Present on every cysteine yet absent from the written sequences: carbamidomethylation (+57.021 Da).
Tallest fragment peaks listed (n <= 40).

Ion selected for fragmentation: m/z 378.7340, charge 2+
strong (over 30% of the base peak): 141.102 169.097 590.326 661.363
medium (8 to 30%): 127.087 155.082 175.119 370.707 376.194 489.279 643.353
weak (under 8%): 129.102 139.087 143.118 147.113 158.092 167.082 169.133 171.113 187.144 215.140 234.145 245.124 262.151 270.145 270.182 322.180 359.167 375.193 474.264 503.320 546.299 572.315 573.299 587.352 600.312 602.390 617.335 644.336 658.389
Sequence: GPVGLVSK - highly likely, 90%
Calculated monoisotopic mass: 755.4541 Da
Error: -0.9 ppm
Cleavages seen: 4 of 7
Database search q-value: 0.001
Order not shown by the fragments: G1-P2, G4-V6
Assigned peaks:
| m/z | ion |
|---|---|
| 147.113 | y1 |
| 234.145 | y2 |
| 503.320 | y5 |
| 602.390 | y6 |
| 155.082 | b2 |
| 129.102 | y1-H2O |
| 215.140 | y4-NH3++ |
| 127.087 | a2 |

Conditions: Recorded for this sample: material: tomb wall material. Digestion was done with trypsin. Measurements were performed with Orbitrap Exploris 480 as the instrument.